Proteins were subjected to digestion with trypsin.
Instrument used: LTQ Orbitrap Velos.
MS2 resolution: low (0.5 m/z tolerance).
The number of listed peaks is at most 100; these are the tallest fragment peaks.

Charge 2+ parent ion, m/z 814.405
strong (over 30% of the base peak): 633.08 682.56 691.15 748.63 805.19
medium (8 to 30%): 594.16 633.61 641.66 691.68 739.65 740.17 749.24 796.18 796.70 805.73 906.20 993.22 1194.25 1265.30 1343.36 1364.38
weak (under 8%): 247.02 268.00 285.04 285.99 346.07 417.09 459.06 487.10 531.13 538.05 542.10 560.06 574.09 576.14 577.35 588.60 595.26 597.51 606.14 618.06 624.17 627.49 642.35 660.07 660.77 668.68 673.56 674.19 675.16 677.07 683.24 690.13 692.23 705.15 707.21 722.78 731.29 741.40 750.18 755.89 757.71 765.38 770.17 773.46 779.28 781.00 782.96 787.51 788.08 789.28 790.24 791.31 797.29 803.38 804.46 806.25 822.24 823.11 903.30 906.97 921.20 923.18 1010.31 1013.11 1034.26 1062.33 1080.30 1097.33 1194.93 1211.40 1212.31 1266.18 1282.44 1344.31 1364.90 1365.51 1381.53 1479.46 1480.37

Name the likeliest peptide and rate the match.
QRPPDLDTSSNAVDL
ID confidence: confident
Lower-ranked matches: none close

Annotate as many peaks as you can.
y2 = 247.02, y3 = 346.07, y4 = 417.09, y5 = 531.13, y6 = 618.06, y7 = 705.15, y10 = 1034.26, y13 = 1343.36, b2 = 285.04, b5 = 594.16, b6 = 707.21, b7 = 822.24, b8 = 923.18, b9 = 1010.31, b10 = 1097.33, b11 = 1211.40, b12 = 1282.44, b12^2 = 641.66, b13 = 1381.53, b13^2 = 691.15, b14^2 = 748.63, b2-NH3 = 268.00, b6-NH3 = 690.13, b8-NH3 = 906.20, b9-NH3 = 993.22, b10-NH3 = 1080.30, b11-NH3 = 1194.25, b12-NH3 = 1265.30, b13-NH3 = 1364.38, b14-NH3 = 1479.46, prec-H2O^2 = 805.19, b5 M+1 = 595.26, b7 M+1 = 823.11, b11 M+1 = 1212.31, b12-NH3 M+1 = 1266.18, y13 M+1 = 1344.31, b14-NH3 M+1 = 1480.37

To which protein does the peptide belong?
Complement C1r subcomponent (C1R, P00736), residues 271 to 285.

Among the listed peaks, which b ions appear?
b2, b5, b6, b7, b8, b9, b10, b11, b12, b13 and b14.

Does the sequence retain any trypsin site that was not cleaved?
Count: 0.

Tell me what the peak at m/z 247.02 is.
The ion observed at m/z 247.02 is y2. It represents the last 2 residues (DL), charge 1+.